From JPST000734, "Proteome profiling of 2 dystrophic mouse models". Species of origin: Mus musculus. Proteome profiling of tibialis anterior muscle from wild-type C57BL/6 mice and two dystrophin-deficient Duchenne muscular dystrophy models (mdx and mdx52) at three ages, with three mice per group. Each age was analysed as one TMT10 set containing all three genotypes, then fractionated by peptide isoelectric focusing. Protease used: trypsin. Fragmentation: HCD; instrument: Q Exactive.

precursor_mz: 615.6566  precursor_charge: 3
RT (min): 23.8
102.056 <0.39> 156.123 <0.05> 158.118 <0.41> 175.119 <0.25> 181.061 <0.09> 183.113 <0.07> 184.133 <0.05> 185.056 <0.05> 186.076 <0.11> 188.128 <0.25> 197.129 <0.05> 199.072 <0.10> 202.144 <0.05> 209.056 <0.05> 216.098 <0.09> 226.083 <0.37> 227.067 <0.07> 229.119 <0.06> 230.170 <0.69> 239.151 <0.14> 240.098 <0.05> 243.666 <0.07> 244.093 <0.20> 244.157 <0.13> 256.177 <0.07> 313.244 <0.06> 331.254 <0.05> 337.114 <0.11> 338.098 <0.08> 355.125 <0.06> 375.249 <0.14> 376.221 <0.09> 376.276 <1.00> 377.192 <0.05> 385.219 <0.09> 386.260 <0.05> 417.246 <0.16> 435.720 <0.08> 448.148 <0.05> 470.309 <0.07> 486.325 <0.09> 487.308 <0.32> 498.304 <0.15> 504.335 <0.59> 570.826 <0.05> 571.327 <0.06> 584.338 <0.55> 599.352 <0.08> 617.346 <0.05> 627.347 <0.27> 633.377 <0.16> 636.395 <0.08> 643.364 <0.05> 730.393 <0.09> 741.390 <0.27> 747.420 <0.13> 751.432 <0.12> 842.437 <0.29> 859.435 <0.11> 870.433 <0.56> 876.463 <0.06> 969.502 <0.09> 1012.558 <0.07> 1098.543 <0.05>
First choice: VRELENEVENEQK[+229.1629], 0.99
Mods: a TMT 6/10/11-plex tag on K13
Formula: C74[13C]4H130N21[15N]O29
Calculated monoisotopic mass: 1843.9479 Da
Bonds covered: 11 of 12
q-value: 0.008
Species: Mus musculus
Order not shown by the fragments: V1-R2
Fragment assignments: {"Imm-E": 102.056, "EN-28 internal": 216.098, "EN-18 internal": 226.083, "EV internal": 229.119, "tag ion": 230.170, "b2-17": 239.151, "EN internal": 244.093, "y2-17^2+": 244.157, "b2": 256.177, "y1": 376.276, "b3": 385.219, "b7^2+": 435.720, "a4": 470.309, "y2-18": 486.325, "y2-17": 487.308, "b4": 498.304, "y2": 504.335, "a5": 599.352, "b5": 627.347, "y3": 633.377, "y4-17": 730.393, "b6": 741.390, "y4": 747.420, "a7": 842.437, "y5-17": 859.435, "b7": 870.433, "y5": 876.463, "b8": 969.502, "b9": 1098.543}